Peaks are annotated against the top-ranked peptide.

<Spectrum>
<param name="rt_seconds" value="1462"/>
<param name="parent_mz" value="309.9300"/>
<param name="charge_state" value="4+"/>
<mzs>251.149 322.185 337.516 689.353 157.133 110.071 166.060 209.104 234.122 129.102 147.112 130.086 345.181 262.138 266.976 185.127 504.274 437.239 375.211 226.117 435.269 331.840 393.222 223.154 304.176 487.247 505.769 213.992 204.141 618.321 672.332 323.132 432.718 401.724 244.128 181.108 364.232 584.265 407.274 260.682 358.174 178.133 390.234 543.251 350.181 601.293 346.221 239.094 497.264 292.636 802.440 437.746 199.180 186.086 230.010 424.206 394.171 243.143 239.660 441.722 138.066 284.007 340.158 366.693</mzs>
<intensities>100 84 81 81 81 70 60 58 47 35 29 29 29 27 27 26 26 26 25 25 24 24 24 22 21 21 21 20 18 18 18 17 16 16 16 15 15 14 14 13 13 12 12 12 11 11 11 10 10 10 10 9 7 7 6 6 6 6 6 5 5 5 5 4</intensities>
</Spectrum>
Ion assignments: 147.11 is y1+ +K | 262.14 is y2+ +D | 390.23 is y3+ +K | 504.27 is y4+ +N | 618.32 is y5+ +N | 689.35 is y6+ +A | 345.18 is y6++ | 802.44 is y7+ +I | 401.72 is y7++ | 437.24 is y8++ +A | 505.77 is y9++ +H | 337.52 is y9+++ | 375.21 is y10+++ +I | 364.23 is b3+ +LIH | 435.27 is b4+ +A | 129.10 is y1-H2O+ | 130.09 is y1-NH3+ | 244.13 is y2-H2O+ | 487.25 is y4-NH3+ | 601.29 is y5-NH3+ | 672.33 is y6-NH3+ | 346.22 is b3-H2O+ | 199.18 is a2+ | 407.27 is a4+ | 157.13 is int AI-CO | 181.11 is int HA-CO | 185.13 is int AI | 186.09 is int AN | 209.10 is int HA | 223.15 is int IH-CO | 243.14 is int NK | 251.15 is int IH | 322.19 is int IHA | 393.22 is int HAIA | 110.07 is immonium H
Possible peptides:
- LIHAIANNKDK - 0.99
Modified residues: none
Theoretical neutral mass: 1235.6986 Da
Mass error: -6.2 ppm
Explained intensity: 71%
Bond coverage: 10 of 10
Source protein: Ubiquitin carboxyl-terminal hydrolase isozyme L3 (UCHL3, P15374)
Residues: 100-110
Measured neutral mass: 1235.691 Da
Stretches of unproven order: none

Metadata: Origin (species): Homo sapiens. Spectra were acquired by HCD fragmentation.